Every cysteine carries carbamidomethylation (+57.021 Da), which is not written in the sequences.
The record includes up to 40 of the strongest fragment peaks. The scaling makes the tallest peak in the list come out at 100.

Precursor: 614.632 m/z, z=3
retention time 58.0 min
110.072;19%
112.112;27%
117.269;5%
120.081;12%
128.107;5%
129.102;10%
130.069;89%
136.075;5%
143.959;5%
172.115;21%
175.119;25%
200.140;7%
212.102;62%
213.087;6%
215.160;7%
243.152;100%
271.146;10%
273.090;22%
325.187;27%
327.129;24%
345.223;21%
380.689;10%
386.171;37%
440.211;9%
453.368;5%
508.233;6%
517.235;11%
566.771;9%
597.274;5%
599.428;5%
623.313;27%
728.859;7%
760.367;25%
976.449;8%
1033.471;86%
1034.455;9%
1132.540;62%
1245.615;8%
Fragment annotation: y1 = 175.119, y3 = 345.223, y5 = 623.313, y6 = 760.367, y6^2 = 380.689, y8 = 976.449, y9 = 1033.471, y9^2 = 517.235, y10 = 1132.540, y10^2 = 566.771, y11 = 1245.615, y13^2 = 728.859, b2 = 271.146, b3 = 386.171, b5 = 597.274, y9-H2O^2 = 508.233, a1 = 112.112, a2 = 243.152, int. PN = 212.102, int. DP = 213.087, int. PNI = 325.187, int. DPN = 327.129, int. DPNI = 440.211, H immonium = 110.072, Y immonium = 136.075
Best hit: [Delta:H(2)C(2)]-IMDPNIVGSEHYDVAR 0.90
Mods: an acetaldehyde adduct on the N-terminus
Theoretical neutral mass: 1840.8778 Da
Cleavages seen: 10 of 15
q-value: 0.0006
Organism: Homo sapiens
Order not shown by the fragments: I1-M2, P4-N5, S9-E10, Y12-D13, V14-A15

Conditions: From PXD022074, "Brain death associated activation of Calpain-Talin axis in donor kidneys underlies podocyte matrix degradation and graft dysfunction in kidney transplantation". Source organism: Homo sapiens. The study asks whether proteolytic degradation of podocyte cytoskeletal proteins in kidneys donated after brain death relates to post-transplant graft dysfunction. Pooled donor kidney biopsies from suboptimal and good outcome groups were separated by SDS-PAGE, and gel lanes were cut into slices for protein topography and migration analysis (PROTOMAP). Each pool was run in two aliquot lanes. Enzyme: trypsin. Data were collected on Q Exactive HF.